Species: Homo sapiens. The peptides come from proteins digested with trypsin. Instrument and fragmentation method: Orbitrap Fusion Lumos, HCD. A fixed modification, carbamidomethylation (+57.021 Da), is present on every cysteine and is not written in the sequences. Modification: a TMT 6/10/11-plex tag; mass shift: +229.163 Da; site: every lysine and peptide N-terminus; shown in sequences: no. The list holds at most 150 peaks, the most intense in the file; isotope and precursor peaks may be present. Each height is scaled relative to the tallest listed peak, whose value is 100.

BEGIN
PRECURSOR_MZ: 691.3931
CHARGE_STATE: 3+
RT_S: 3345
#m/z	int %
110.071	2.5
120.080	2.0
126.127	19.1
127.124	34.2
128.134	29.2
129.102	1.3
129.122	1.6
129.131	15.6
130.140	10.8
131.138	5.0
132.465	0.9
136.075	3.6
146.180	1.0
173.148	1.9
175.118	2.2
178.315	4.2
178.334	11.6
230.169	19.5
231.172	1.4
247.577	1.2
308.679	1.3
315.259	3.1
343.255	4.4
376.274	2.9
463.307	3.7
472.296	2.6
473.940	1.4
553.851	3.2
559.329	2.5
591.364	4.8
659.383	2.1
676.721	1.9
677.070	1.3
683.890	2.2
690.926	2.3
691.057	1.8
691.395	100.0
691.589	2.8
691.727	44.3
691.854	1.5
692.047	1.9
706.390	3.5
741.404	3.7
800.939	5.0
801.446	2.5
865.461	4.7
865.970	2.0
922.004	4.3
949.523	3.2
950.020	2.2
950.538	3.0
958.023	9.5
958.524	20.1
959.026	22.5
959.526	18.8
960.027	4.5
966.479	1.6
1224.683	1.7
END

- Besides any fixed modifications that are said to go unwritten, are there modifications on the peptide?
  No, there is none to report.

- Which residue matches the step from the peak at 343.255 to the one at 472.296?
  The gap amounts to 129.041; the matching residue is glutamate (E) at residue mass 129.043.

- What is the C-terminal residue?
  K, that is, lysine.

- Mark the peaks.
  376.274 -> y1, 463.307 -> y2, 591.364 -> y4, 553.851 -> y7^2, 683.890 -> y9^2, 800.939 -> y11^2, 865.461 -> y12^2, 343.255 -> b1, 472.296 -> b2, 559.329 -> b3, 706.390 -> b4, 966.479 -> b6, 741.404 -> b9^2, 315.259 -> a1, 691.395 -> p^3, 120.080 -> imm F, 230.169 -> tag ion, 126.127 -> tag reporter, 127.124 -> tag reporter, 128.134 -> tag reporter, 129.131 -> tag reporter, 130.140 -> tag reporter, 131.138 -> tag reporter, 231.172 -> tag ion M+1, 691.727 -> p^3 M+1, 801.446 -> y11^2 M+1, 865.970 -> y12^2 M+1

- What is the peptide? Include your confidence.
  LESFMETGKGASK (prob. 0.99)